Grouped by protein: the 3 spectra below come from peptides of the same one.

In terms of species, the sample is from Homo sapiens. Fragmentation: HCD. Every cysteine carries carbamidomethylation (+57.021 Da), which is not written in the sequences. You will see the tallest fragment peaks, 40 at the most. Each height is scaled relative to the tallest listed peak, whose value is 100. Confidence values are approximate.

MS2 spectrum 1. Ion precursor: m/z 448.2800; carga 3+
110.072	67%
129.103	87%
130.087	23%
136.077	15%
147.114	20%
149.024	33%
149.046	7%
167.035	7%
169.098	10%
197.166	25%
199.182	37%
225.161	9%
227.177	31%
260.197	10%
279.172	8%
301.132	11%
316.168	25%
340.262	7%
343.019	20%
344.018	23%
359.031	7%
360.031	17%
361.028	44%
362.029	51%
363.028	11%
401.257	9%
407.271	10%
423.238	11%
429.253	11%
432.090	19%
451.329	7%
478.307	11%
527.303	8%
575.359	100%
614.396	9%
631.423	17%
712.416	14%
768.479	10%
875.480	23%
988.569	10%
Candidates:
  KILIYHPAFIK (confidence 0.90)
Assignments:
575.359 → y5
129.103 → y1-H2O
110.072 → imm. H
199.182 → int IL-CO
227.177 → int IL
316.168 → int PAF
130.087 → y1-NH3
875.480 → y7
147.114 → y1
631.423 → b5
136.077 → imm. Y
712.416 → y6
429.253 → int PAFI
478.307 → y4
301.132 → int YH
260.197 → y2
169.098 → int PA
768.479 → b6
988.569 → y8
407.271 → y3
225.161 → b2-NH3
614.396 → b5-NH3
527.303 → int LIYH
340.262 → int ILI
451.329 → b4-NH3

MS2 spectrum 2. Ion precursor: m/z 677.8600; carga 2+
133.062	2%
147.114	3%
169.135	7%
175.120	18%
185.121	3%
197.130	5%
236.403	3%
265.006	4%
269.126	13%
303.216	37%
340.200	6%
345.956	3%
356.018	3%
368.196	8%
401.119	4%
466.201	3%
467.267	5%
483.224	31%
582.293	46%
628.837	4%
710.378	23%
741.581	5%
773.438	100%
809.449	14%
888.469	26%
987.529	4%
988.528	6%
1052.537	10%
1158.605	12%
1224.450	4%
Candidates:
  VPGNVDPMLEKR (confidence 0.90)
Assignments:
773.438 → y6
582.293 → b6
303.216 → y2
483.224 → int PGNVD
888.469 → y7
175.120 → y1
269.126 → int PGN
1158.605 → y10
368.196 → b4
169.135 → a2
340.200 → a4
467.267 → b5
197.130 → b2
987.529 → y8

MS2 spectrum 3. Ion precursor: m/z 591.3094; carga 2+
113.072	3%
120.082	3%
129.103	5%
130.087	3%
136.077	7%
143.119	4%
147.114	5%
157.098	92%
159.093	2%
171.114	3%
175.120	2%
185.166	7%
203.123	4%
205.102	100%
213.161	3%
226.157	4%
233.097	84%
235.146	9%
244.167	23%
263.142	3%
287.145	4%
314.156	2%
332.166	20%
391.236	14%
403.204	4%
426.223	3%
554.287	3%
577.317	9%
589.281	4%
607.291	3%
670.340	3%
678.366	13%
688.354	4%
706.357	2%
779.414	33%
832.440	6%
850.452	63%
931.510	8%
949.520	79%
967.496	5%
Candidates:
  TMVATTWFPK (confidence 0.99)
Assignments:
205.102 → a2
233.097 → b2
949.520 → y8
850.452 → y7
779.414 → y6
244.167 → y2
332.166 → b3
391.236 → y3
678.366 → y5
577.317 → y4
931.510 → y8-H2O
832.440 → y7-H2O
129.103 → y1-H2O
147.114 → y1
143.119 → int VA-CO
226.157 → y2-H2O
403.204 → b4
171.114 → int VA
120.082 → imm. F
130.087 → y1-NH3
314.156 → b3-H2O
159.093 → imm. W

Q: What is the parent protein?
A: CMP-N-acetylneuraminate-beta-galactosamide-alpha-2,3-sialyltransferase 1 (ST3GAL1, Q11201).

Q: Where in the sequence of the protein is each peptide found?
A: TMVATTWFPK (31-40), VPGNVDPMLEKR (124-135), KILIYHPAFIK (243-253).

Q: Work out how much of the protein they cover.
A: Sequence coverage: 33/340 residues, 10%.